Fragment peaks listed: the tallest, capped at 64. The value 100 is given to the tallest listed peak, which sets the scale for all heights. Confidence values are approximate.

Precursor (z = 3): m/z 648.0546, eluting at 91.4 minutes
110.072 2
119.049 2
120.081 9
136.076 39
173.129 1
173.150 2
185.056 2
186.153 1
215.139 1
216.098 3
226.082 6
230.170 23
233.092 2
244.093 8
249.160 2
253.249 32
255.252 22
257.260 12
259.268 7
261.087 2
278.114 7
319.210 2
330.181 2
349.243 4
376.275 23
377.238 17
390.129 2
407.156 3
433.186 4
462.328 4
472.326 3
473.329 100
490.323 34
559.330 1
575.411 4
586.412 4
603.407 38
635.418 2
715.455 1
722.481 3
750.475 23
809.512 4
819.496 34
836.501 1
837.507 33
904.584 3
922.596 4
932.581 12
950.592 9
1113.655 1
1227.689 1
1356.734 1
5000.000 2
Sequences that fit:
- [TMT6plex]-FLIFSLYNEIPK[TMT6plex] 99%
Matched intensity: 80% | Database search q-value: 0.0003 | Species: Pisum sativum
Annotated peaks: 473.329 (y2) | 136.076 (imm(Y)) | 603.407 (b3) | 490.323 (b2) | 819.496 (b5-H2O) | 837.507 (b5) | 230.170 (intact tag) | 376.275 (y1) | 750.475 (b4) | 377.238 (b1) | 932.581 (b6-H2O) | 120.081 (imm(F)) | 950.592 (b6) | 244.093 (NE internal) | 278.114 (YN internal) | 226.082 (NE-H2O internal) | 462.328 (a2) | 809.512 (a5) | 349.243 (a1) | 575.411 (a3) | 586.412 (y3) | 922.596 (a6) | 407.156 (YNE internal) | 722.481 (a4) | 216.098 (NE-CO internal) | 715.455 (y4) | 1356.734 (b9) | 1227.689 (b8) | 1113.655 (b7)

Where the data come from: The sample was taken from Lathyrus oleraceus subsp. oleraceus. The sample: material: seed protein isolate. The digest was prepared with trypsin. Note that the instrument was Q Exactive.